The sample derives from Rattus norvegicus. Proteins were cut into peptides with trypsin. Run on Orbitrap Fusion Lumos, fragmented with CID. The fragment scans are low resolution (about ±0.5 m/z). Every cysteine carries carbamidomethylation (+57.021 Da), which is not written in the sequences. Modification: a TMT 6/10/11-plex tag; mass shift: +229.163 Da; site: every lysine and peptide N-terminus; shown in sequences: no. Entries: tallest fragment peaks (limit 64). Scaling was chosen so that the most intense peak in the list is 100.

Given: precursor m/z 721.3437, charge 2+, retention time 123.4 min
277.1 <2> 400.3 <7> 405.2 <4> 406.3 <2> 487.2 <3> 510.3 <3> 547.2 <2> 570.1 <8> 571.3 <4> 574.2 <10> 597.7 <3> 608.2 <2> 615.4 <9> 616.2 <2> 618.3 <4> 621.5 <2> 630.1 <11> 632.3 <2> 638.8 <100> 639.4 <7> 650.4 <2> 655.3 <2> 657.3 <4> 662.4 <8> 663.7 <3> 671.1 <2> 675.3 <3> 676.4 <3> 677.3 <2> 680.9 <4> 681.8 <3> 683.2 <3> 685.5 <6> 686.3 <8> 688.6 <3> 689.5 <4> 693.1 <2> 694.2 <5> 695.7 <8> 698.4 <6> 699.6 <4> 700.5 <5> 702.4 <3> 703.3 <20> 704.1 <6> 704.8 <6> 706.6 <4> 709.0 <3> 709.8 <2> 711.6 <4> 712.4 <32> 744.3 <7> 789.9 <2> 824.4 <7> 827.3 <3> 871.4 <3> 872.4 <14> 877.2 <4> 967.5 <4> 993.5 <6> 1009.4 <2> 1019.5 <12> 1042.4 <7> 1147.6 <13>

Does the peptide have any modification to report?
Yes. Present: oxidation on M7.

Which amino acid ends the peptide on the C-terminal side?
Phenylalanine, written F.

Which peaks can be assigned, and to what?
- y4, 570.1
- y5, 698.4
- y6, 827.3
- y8, 1042.4
- b2, 400.3
- b3, 487.2
- b4, 615.4
- b5, 744.3
- b6, 872.4
- b7, 1019.5
- b8, 1147.6
- y2-18, 277.1
- y3-18, 405.2
- p-18(2+), 712.4
- b4 M+1, 616.2

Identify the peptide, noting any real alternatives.
1) GISQEQM(ox)QEF, high

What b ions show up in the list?
b2, b3, b4, b5, b6, b7 and b8.

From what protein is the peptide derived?
Alpha-actinin-4 (Actn4, Q9QXQ0), residues 761 to 770 (shared; other genes: 3).

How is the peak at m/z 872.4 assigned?
m/z 872.4, ion b6, the first 6 residues (GISQEQ), charge 1+.

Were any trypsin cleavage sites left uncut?
It has none.